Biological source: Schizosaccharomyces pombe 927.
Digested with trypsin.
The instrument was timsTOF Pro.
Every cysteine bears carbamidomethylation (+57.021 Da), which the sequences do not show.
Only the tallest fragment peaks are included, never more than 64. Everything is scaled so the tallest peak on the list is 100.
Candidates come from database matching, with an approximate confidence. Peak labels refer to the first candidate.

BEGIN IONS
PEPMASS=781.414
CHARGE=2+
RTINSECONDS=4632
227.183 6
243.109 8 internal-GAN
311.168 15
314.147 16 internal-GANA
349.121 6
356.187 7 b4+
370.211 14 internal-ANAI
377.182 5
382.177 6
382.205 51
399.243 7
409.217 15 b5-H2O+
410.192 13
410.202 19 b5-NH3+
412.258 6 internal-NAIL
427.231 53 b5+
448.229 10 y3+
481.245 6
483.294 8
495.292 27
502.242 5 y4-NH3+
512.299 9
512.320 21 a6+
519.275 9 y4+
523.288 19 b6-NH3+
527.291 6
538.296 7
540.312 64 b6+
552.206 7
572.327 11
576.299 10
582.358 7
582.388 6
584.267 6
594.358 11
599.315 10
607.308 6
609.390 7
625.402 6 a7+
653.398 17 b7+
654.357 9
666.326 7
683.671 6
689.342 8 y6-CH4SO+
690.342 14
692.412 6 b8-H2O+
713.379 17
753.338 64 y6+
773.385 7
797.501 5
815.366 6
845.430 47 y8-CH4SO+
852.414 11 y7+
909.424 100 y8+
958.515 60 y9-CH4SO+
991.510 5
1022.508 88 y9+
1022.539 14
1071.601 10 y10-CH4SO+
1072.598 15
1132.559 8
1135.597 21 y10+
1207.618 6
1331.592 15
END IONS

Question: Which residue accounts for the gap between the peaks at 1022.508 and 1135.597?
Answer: Here the gap is 113.089, a match for leucine or isoleucine (L/I) with its residue mass of 113.084.

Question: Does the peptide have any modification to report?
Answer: Yes - oxidation on M11.

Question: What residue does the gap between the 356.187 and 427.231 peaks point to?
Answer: The distance between the peaks is 71.044, which fits the residue mass of alanine (A), 71.037.

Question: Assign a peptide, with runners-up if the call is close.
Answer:
#1 LGANAILGVSM[Oxidation]AICR - 0.99